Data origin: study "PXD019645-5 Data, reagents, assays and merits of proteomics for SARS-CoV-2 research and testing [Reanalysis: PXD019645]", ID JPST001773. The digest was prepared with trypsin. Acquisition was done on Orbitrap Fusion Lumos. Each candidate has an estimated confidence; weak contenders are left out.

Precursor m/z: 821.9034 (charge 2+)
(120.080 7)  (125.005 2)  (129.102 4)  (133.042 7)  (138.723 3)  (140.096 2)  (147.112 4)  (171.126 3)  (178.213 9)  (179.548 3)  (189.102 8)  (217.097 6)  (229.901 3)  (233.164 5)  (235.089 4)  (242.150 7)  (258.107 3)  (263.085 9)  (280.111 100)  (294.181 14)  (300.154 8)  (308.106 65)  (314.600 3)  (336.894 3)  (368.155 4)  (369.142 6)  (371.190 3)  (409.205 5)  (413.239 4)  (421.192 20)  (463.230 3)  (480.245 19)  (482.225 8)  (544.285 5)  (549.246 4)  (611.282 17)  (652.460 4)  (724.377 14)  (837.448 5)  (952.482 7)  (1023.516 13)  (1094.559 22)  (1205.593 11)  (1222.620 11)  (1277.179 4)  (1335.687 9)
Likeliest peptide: C(+57.02)FIQAADLLMADFK
Probability: 99%
Bonds covered: 12 of 13
Precursor neutral mass: 1641.792 Da
Order not fixed by the main ion series: C1-F2
Peak identities:
m/z 120.080: imm. F
m/z 129.102: y1-H2O
m/z 133.042: a1
m/z 147.112: y1
m/z 242.150: internal IQ
m/z 258.107: internal AAD
m/z 280.111: a2
m/z 294.181: y2
m/z 300.154: internal ADL
m/z 308.106: b2
m/z 371.190: internal AADL
m/z 409.205: y3
m/z 413.239: internal ADLL
m/z 421.192: b3
m/z 480.245: y4
m/z 549.246: b4
m/z 611.282: y5
m/z 724.377: y6
m/z 837.448: y7
m/z 952.482: y8
m/z 1023.516: y9
m/z 1094.559: y10
m/z 1205.593: y11-NH3
m/z 1222.620: y11
m/z 1335.687: y12